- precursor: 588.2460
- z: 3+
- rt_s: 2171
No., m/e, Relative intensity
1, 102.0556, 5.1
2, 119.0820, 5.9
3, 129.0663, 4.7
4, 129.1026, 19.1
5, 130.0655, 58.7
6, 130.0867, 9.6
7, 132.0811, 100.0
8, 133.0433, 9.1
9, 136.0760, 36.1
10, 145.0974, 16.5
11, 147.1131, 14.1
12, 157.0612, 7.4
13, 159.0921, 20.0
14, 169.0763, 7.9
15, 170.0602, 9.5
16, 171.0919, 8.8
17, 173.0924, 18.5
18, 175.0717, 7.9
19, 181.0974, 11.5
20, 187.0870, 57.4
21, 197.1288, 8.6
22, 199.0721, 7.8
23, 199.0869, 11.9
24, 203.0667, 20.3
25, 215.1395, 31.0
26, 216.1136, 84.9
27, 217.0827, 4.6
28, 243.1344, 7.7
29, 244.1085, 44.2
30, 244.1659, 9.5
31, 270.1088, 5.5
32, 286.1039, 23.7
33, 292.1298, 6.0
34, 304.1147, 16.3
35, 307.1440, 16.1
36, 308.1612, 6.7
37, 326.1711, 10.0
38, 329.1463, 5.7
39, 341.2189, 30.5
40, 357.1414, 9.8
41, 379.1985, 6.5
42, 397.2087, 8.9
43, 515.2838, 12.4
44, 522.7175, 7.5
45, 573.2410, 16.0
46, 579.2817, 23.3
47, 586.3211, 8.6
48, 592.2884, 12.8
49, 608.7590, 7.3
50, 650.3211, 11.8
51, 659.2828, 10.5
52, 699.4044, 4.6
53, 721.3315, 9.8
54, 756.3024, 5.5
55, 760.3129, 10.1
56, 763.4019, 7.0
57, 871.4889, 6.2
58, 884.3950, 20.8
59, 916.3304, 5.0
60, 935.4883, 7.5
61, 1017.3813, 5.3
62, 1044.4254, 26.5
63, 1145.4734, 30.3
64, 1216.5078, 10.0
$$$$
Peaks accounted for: y1 +K 147.1131; y2 +C(cam) 307.1440; y4 +RE 592.2884; y5 +E 721.3315; y6 +Y 884.3950; y7 +C(cam) 1044.4254; y7^2 522.7175; y8 +T 1145.4734; y8^2 573.2410; y9 +A 1216.5078; y9^2 608.7590; y10^2 +T 659.2828; y12^2 +SD 760.3129; b2 +GW 244.1085; y1-H2O 129.1026; y1-NH3 130.0867; a2 216.1136; int. SDT-H2O 286.1039; int. SDT 304.1147; E immonium 102.0556; C(cam) immonium 133.0433; Y immonium 136.0760; W immonium 159.0921
Candidates, best first:
1) GWSDTATC(cam)YEREC(cam)K - 0.99
Mods: carbamidomethylation on C8 and carbamidomethylation on C13; Calculated mass: 1761.7087 Da; Precursor error: +4.3 ppm; Matched intensity: 43%; Backbone bonds with an ion: 10 of 13; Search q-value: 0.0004; From protein: Complement factor H (CFH, F7E3H8); Precursor neutral mass: 1761.716 Da; Cleavage: one end was not made by the enzyme; Residues whose order the peaks leave open: G1-W2, S3-D4, R11-E12

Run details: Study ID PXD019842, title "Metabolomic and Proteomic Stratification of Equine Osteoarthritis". Sample source (organism): Equus caballus. Conditions of this sample: material: synovial fluid; extract: ProteoMiner depleted. The protein sample was treated with trypsin for digestion. Data were collected on Q Exactive.